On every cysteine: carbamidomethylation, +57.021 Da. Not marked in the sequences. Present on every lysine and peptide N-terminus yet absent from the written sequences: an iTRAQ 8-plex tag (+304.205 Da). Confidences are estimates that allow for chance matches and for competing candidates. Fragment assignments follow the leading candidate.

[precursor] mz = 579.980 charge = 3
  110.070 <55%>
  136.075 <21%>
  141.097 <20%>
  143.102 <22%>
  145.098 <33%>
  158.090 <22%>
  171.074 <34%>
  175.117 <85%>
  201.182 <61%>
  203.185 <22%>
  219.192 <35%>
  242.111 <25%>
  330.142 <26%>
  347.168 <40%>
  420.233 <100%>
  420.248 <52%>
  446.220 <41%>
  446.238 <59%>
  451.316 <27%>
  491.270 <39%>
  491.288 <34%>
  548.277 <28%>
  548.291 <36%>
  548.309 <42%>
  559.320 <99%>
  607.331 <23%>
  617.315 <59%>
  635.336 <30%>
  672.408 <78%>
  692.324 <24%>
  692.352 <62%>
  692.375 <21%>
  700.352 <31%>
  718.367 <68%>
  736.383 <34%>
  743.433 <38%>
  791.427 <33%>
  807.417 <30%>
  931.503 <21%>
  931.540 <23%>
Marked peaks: y1 +R (175.117) | y3 +GD (347.168) | y4 +V (446.238) | y5 +L (559.320) | y6 +I (672.408) | y7 +A (743.433) | y9 +ST (931.503) | b1 +D (420.233) | b2 +A (491.270) | b3 +G (548.291) | b4 +S (635.336) | b5 +T (736.383) | b6 +A (807.417) | y1-NH3 (158.090) | y3-NH3 (330.142) | b4-H2O (617.315) | b5-H2O (718.367)
Peptide matches:
  DAGSTASTAILVGDR [very high, 99%]
Calculated monoisotopic mass: 1736.9211 Da
Explained intensity: 53%
Bonds covered: 12 of 14
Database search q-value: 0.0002
Neutral mass: 1736.918 Da
Residues the ladder does not order: S7-T8, G13-D14

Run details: The material is from Arachis hypogaea. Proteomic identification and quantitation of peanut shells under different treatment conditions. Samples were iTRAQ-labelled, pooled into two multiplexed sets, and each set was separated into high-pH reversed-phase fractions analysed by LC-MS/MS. Conditions of this sample: run type: fraction series; material: shell; extract: high-pH reversed-phase peptide fraction; itraq channels: mixed treatment conditions. Protease: trypsin. Analysis was carried out on TripleTOF 5600.